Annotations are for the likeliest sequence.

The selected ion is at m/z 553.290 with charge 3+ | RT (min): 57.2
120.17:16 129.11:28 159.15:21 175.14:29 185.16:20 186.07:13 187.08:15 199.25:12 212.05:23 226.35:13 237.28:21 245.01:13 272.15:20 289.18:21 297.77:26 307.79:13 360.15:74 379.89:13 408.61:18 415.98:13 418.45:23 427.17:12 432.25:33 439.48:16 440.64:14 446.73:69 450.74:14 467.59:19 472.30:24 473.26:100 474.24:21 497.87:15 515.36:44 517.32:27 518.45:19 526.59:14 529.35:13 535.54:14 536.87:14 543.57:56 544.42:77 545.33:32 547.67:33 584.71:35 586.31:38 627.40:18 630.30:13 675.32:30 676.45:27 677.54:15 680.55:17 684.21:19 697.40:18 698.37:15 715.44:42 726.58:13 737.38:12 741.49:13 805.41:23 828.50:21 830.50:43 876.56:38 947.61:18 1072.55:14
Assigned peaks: y1 at 175.14; y2 at 289.18; y3 at 360.15; y4 at 473.26; y4 2+ at 237.28; y5 at 586.31; y6 at 715.44; y7 at 830.50; y7 2+ at 415.98; b5 at 517.32; b6 2+ at 307.79; b8 at 828.50; b10 at 1072.55; b10 2+ at 536.87; y2-NH3 at 272.15; y8 2+ or b9 2+ at 472.30; y6-H2O or b7-H2O at 697.40; prec-H2O 3+ at 547.67; y4 13C at 474.24
Likeliest peptide: AMKGEPTIDELIANR
Reliability: 99%
Other possibilities: none found
Intensity explained: 36% | Bonds covered: 9 of 14 | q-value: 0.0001 | Source protein: Formaldehyde activating enzyme homolog (fae, A0A2N9AUZ8) | Taxon: Methylorubrum extorquens | Neutral mass: 1656.848 Da | Residues the ladder does not order: A1-E5, T7-I8

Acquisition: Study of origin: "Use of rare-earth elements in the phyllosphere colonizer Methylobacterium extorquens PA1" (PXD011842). The material is from Methylorubrum extorquens PA1. The sample: strain: PA1; material: bacterial cells; setting: in planta (Arabidopsis thaliana phyllosphere). Protease for the digest: trypsin. Instrument = Orbitrap Fusion; fragmentation = HCD. Fragment tolerance: 0.5 m/z.